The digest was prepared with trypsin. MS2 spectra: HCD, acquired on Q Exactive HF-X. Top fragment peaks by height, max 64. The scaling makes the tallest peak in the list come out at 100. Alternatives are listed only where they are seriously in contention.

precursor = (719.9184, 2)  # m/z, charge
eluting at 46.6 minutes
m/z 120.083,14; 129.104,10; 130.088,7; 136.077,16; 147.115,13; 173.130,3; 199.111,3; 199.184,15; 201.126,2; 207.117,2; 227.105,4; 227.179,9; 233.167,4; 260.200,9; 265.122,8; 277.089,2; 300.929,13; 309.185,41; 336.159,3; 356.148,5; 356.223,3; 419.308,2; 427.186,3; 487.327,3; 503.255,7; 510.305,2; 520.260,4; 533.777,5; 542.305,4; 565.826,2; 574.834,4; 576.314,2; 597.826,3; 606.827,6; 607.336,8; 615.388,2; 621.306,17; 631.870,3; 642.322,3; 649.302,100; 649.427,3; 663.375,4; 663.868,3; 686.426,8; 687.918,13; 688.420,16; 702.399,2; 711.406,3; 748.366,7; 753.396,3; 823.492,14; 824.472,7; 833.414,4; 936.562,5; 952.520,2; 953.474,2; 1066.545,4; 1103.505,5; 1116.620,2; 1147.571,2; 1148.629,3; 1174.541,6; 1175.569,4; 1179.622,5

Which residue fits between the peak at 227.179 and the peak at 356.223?
The residue mass of glutamate (E) is 129.043, which matches the gap of 129.044.

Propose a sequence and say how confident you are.
LLEM[Oxidation]IHAQNLLK, 99%

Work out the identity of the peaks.
147.12 [y1] | 260.20 [y2] | 487.33 [y4] | 615.39 [y5] | 686.43 [y6] | 823.49 [y7] | 936.56 [y8] | 542.31 [y9²⁺] | 606.83 [y10²⁺] | 663.38 [y11²⁺] | 227.18 [b2] | 356.22 [b3] | 503.26 [b4] | 753.40 [b6] | 1066.55 [b9] | 533.78 [b9²⁺] | 1179.62 [b10] | 129.10 [y1-H2O] | 130.09 [y1-NH3] | 510.31 [y9-CH4SO²⁺] | 574.83 [y10-CH4SO²⁺] | 597.83 [y10-H2O²⁺] | 199.18 [a2] | 687.92 [precursor-CH4SO²⁺] | 711.41 [precursor-NH3²⁺] | 688.42 [precursor-CH4SO²⁺ 13C]

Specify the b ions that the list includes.
b2, b3, b4, b6, b9 and b10.